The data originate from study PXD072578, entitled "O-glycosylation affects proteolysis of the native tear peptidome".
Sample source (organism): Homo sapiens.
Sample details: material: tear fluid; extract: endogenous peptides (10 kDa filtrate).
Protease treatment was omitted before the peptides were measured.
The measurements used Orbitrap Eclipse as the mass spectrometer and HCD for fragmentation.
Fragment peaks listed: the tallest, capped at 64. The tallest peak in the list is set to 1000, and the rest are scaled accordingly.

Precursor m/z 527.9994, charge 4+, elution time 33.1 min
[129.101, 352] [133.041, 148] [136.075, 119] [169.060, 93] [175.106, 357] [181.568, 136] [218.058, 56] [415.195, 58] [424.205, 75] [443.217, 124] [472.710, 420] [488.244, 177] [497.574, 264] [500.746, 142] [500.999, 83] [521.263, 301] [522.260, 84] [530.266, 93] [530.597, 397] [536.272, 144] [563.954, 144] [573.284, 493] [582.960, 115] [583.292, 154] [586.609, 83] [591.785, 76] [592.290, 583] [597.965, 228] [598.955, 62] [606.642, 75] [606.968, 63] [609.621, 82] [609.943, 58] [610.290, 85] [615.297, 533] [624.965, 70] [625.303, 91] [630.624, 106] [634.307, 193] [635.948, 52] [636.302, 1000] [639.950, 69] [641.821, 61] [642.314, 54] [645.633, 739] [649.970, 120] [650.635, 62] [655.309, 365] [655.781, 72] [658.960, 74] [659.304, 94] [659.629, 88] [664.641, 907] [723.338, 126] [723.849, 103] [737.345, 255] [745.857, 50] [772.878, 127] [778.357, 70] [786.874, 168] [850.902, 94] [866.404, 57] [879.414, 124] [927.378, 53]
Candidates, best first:
  NRC[Carbamidomethyl]QNRDVRQYVQGC[Carbamidomethyl]GV (firm, 98%)
Share of listed intensity explained: 47%
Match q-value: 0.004
Protein: Lysozyme C (LYZ, P61626)
Position in protein: 132-148
Observed mass: 2107.968 Da
Peak identities:
  133.041 immonium C(cam)
  136.075 immonium Y
  175.106 y2
  218.058 internal-GC[Carbamidomethyl]
  415.195 b6²⁺
  443.217 b10³⁺
  472.710 b7²⁺
  497.574 b11³⁺
  530.597 b12³⁺
  573.284 b13³⁺
  583.292 y10²⁺
  591.785 b9-NH3²⁺
  592.290 b14³⁺
  645.633 b15³⁺
  664.641 b16³⁺
  737.345 b11-NH3²⁺
  745.857 b11²⁺
  786.874 b12-NH3²⁺
  850.902 b13-NH3²⁺
  879.414 b14-NH3²⁺
  927.378 b7-NH3